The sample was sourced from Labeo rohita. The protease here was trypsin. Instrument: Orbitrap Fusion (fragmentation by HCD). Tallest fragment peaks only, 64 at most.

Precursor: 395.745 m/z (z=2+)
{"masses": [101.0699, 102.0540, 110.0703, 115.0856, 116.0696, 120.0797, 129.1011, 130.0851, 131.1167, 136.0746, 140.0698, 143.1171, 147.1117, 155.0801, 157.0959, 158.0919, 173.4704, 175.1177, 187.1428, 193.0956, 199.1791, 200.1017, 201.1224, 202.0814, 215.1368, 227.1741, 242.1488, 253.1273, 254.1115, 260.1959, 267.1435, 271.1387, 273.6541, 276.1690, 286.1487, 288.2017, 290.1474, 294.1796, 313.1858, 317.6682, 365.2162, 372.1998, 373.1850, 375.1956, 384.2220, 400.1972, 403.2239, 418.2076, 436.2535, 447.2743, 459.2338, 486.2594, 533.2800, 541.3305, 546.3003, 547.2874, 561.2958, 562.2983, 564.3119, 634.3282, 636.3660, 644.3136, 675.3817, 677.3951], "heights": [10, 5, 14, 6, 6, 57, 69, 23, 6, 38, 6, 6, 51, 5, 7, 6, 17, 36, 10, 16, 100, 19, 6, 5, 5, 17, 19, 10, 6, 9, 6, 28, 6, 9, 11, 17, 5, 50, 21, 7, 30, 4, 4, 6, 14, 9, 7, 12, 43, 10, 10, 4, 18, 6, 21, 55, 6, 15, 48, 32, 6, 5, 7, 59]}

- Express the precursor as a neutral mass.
  Take the m/z, subtract 1.00728, multiply what remains by 2, and you get 789.475 Da.

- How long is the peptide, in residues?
  7 amino acid residues.

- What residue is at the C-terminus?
  K (lysine).

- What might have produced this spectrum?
  ILQAAFK
Confidence: high
Competing matches: none in contention

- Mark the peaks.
  - 147.1117: y1
- 294.1796: y2
- 365.2162: y3
- 436.2535: y4
- 564.3119: y5
- 677.3951: y6
- 227.1741: b2
- 129.1011: y1-H2O
- 130.0851: y1-NH3
- 276.1690: y2-H2O
- 547.2874: y5-NH3
- 199.1791: a2
- 200.1017: internal-QA
- 242.1488: internal-LQ
- 271.1387: internal-QAA
- 290.1474: internal-AAF
- 313.1858: internal-LQA
- 384.2220: internal-LQAA
- 418.2076: internal-QAAF
- 101.0699: Q immonium
- 120.0797: F immonium

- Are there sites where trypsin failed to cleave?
  It has none.

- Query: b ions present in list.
  b2.

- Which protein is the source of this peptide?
  Microtubule-associated protein RP/EB family member 1 (ROHU_030175, A0A498LS37), residues 1203 to 1209 (not unique: other genes encoding it, 1).